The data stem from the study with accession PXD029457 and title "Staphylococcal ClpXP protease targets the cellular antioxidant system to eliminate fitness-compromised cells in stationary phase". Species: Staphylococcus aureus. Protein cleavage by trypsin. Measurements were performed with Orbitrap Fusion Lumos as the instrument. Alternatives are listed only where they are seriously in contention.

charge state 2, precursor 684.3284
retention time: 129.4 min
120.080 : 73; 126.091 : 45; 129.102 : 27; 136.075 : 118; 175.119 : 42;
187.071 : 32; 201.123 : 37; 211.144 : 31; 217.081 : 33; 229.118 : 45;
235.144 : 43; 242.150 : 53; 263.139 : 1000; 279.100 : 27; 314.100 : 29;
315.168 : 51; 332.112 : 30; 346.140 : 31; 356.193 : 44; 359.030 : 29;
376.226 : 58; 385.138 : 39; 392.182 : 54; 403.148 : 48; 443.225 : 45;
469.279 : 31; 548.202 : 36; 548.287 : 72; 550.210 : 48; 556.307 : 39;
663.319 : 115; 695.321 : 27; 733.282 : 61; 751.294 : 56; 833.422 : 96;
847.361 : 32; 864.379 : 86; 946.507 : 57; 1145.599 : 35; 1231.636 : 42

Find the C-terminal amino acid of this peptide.
Phenylalanine (F)

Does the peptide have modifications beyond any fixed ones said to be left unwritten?
None to report.

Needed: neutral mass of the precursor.
Taking the proton mass 1.00728 off the m/z and then multiplying by 2 gives 1366.642 Da.

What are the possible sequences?
ADDTFSNIQLPF
Estimated confidence: secure
Alternative assignments: none in contention

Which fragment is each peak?
263.139 → y2
864.379 → b8
120.080 → F immonium
733.282 → b7-18
376.226 → y3
751.294 → b7
242.150 → internal-IQ
315.168 → internal-SNI
403.148 → b4
443.225 → internal-SNIQ
356.193 → internal-NIQ
385.138 → b4-18
217.081 → internal-DT
187.071 → b2
211.144 → internal-LP
469.279 → internal-NIQL
332.112 → internal-DDT
314.100 → internal-DDT-18

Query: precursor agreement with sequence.
The calculated m/z comes out at 684.3275, for an error of +1.3 ppm.

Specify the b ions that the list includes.
b2, b4, b7 and b8.

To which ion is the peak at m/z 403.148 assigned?
At m/z 403.148 the ion is b4, which denotes the first 4 residues (ADDT), charge 1+.

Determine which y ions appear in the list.
y2 and y3.